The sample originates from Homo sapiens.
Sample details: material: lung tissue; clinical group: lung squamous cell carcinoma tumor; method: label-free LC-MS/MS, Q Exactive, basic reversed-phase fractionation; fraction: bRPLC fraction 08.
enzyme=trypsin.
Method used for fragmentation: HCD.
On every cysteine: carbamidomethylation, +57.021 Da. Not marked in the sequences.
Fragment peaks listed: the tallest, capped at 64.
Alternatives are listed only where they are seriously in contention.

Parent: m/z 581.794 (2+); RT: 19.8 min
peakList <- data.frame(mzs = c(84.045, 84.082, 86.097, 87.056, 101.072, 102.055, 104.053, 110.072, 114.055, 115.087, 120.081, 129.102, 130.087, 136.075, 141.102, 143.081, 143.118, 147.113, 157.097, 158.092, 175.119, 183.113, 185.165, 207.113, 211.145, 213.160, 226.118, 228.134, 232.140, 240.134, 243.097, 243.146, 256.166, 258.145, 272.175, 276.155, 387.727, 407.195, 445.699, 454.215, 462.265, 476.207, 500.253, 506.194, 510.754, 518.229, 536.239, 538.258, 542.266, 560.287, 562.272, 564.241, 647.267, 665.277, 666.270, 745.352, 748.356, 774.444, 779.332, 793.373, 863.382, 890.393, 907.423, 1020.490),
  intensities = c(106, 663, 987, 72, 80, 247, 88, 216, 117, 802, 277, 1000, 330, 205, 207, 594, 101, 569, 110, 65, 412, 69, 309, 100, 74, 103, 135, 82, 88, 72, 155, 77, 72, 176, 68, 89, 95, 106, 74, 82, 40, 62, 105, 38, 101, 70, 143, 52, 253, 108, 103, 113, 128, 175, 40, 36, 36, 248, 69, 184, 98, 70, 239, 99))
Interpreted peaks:
147.11,y1+
276.16,y2+
407.20,y3+
536.24,y4+
665.28,y5+
793.37,y6+
907.42,y7+
454.22,y7++
1020.49,y8+
510.75,y8++
143.08,b1+
256.17,b2+
129.10,y1-H2O+
130.09,y1-NH3+
258.15,y2-H2O+
518.23,y4-H2O+
647.27,y5-H2O+
890.39,y7-NH3+
445.70,y7-NH3++
115.09,a1+
228.13,internal-LN
243.15,internal-NK
84.05,Imm-E-H2O
84.08,Imm-K-NH3
86.10,Imm-L/I
87.06,Imm-N
102.06,Imm-E
104.05,Imm-M
First choice: [+43.0058]-VLNKEEMEK
Conf.: almost certain
Alternatives: none
Modified residues: carbamylation on the N-terminus | Theoretical neutral mass: 1161.5700 Da | Matched intensity: 62% | Protein: Caspase-1 (CASP1, P29466) | Precursor neutral mass: 1161.573 Da